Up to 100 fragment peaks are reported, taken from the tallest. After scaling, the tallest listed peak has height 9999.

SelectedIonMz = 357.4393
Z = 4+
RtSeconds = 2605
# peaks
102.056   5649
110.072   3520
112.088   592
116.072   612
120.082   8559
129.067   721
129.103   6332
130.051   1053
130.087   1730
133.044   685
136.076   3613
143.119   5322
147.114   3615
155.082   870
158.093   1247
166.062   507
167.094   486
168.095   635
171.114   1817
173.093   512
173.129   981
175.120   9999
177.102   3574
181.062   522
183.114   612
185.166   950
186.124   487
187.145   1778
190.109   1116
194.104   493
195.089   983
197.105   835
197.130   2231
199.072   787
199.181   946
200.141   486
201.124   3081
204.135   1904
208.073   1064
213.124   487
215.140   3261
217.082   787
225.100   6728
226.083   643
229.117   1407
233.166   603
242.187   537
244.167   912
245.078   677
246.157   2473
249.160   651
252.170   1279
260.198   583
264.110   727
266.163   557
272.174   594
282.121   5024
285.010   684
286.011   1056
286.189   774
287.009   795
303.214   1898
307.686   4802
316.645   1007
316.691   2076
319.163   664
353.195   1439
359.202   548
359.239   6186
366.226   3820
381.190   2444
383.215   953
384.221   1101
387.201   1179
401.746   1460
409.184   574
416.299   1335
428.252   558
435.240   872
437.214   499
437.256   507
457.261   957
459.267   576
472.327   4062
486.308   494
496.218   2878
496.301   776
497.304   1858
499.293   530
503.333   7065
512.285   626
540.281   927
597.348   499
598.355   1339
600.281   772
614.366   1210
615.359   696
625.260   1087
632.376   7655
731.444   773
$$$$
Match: SHGVDEAVESLKR
Certainty: secure, 99%
Molecular formula: C59H99N19O22 | Calculated monoisotopic mass: 1425.7212 Da | Explained intensity: 44% | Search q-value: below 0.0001 | Protein match: Isocitrate dehydrogenase [NAD] subunit 1, mitochondrial (IDH1, A0A1D8PEM5) | Protein positions: 79-91 | Order taken from the database: S1-H2
Peak annotations:
175.120 → y(1)
303.214 → y(2)
416.299 → y(3)
503.333 → y(4)
252.170 → y(4)^2+
632.376 → y(5)
316.691 → y(5)^2+
731.444 → y(6)
366.226 → y(6)^2+
401.746 → y(7)^2+
225.100 → b(2)
282.121 → b(3)
381.190 → b(4)
496.218 → b(5)
625.260 → b(6)
158.093 → y(1)-NH3
286.189 → y(2)-NH3
200.141 → y(3)-NH3^2+
486.308 → y(4)-NH3
614.366 → y(5)-H2O
307.686 → y(5)-H2O^2+
457.261 → y(8)-H2O^2+
264.110 → b(3)-H2O
197.105 → a(2)
353.195 → a(4)
409.184 → HGVD internal
102.056 → imm(E)
110.072 → imm(H)
112.088 → imm(R-NH3)

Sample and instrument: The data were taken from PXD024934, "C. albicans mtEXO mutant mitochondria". Sample origin: Candida albicans. The study examines how loss of the main mitochondrial RNA-degrading complex (mtEXO) changes the mitochondrial proteome of Candida albicans. Proteins from mitochondria isolated from mutant and control strains were compared by LC-MS/MS. Experimental condition: material: isolated mitochondria; extract: FASP trypsin digest. Proteins were proteolysed with trypsin. MS/MS on LTQ Orbitrap Elite, fragmentation by HCD.